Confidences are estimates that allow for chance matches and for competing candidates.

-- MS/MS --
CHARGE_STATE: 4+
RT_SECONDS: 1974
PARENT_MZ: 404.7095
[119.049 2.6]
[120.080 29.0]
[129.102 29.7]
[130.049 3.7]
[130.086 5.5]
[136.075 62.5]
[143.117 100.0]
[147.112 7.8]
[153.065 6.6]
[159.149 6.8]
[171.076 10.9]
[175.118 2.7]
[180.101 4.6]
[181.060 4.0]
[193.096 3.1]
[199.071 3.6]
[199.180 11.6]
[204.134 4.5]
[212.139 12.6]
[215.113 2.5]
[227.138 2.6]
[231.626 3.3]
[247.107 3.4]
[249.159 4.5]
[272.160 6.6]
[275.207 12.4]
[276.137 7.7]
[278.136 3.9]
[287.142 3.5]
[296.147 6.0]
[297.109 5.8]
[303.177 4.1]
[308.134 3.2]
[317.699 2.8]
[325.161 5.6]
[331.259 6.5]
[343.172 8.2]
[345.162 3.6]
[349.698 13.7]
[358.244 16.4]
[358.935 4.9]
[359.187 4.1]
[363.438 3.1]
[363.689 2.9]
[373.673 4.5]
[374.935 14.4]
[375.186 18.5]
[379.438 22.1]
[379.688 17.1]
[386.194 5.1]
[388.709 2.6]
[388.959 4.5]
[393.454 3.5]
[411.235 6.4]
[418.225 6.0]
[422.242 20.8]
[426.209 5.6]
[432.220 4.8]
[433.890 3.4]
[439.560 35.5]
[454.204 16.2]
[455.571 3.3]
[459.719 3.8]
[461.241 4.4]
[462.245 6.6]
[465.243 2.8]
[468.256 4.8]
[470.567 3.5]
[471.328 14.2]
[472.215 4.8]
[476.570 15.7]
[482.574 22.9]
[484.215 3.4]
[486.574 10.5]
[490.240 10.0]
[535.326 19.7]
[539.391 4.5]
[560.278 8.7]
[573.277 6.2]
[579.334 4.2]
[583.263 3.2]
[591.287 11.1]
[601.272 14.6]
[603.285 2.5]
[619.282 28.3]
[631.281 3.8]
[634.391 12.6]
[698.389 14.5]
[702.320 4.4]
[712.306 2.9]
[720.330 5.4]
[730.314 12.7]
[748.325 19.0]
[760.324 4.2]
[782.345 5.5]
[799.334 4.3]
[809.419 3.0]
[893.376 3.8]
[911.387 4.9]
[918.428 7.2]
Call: [+57.0215]-LEGREFEYLM[+15.9949]KK (confidence 0.45) or LEGRE[+57.0215]FEYLM[+15.9949]KK (confidence 0.20) or LE[+57.0215]GREFEYLM[+15.9949]KK (confidence 0.20) or other (confidence 0.15)
The doubt is over which residue is modified.
From protein: Forkhead box protein K2 (FOXK2, Q01167) | Position in protein: 40-51 | Protein's organism: Homo sapiens | Observed mass: 1614.809 Da
Fragment assignments (best match): a1 at 143.117 | Y immonium at 136.075 | y10^3 at 439.560 | y1-18 at 129.102 | F immonium at 120.080 | y11^3 at 482.574 | y3 at 422.242 | y4 at 535.326 | y3-64 at 358.244 | y5 at 698.389 | y4-64 at 471.328 | y5^2 at 349.698 | y5-64 at 634.391 | y2 at 275.207 | int. GREF at 490.240 | int. EGR at 343.172 | y1 at 147.112 | b7 at 918.428 | a2 at 272.160 | int. EGR-18 at 325.161 | y1-17 at 130.086 | b6-18^2 at 386.194 | int. EGRE at 472.215 | parent-64^4+i at 388.959 | b7^2 at 459.719 | y6-18 at 809.419 | y5-64^2 at 317.699 | parent-64^4 at 388.709

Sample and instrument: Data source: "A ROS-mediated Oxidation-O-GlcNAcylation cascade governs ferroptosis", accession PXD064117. Biological source: Homo sapiens. Recorded for this sample: material: immunoprecipitated FOXK2 protein; extract: FOXK2 immunoprecipitation, S-Trap digest. Protein cleavage by trypsin. Setup: Orbitrap Fusion Lumos, HCD.